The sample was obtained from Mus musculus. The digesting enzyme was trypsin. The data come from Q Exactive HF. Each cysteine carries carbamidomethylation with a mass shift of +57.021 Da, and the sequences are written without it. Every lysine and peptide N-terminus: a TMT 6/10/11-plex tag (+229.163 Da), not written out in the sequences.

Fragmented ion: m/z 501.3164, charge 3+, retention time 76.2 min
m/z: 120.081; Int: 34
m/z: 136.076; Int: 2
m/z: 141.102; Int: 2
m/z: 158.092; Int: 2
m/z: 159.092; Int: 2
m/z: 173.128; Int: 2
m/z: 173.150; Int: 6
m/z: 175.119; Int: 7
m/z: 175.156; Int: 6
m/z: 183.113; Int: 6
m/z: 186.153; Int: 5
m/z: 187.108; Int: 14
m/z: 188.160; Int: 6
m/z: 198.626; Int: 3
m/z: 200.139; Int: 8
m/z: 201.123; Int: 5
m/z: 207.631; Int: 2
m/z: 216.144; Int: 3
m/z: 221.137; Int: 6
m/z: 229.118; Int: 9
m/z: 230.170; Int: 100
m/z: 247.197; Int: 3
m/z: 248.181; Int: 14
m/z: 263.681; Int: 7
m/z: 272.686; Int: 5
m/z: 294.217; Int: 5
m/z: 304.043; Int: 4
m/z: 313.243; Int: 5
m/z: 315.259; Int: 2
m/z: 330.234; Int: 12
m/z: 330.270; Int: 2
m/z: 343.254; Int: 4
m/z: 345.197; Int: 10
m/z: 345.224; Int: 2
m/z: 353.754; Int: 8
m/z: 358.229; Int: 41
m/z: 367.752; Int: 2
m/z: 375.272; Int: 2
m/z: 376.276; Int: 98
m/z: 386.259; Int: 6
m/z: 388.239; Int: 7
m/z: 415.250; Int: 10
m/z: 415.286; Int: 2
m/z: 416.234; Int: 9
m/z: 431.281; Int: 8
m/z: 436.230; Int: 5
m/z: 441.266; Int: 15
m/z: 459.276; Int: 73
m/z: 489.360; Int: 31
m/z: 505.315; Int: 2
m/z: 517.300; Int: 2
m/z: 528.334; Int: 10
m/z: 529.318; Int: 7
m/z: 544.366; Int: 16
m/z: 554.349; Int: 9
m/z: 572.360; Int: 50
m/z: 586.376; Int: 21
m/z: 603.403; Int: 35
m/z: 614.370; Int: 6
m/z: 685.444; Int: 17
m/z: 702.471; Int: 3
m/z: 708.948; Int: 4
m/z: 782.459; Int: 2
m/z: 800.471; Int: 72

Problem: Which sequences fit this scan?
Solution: QTILDVNLK
Assignment confidence: almost certain, 99%

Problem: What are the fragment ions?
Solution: int(LD-CO) 201.123, int(LD) 229.118, whole tag 230.170, a1 330.234, b1 358.229, y1 376.276, a2 431.281, b2-H2O 441.266, b2 459.276, y2 489.360, a3 544.366, b3-H2O 554.349, b3 572.360, y3-NH3 586.376, y3 603.403, b4 685.444, y4 702.471, b5-H2O 782.459, b5 800.471

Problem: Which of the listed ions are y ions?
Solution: y1, y2, y3 and y4.

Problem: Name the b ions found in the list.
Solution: b1, b2, b3, b4 and b5.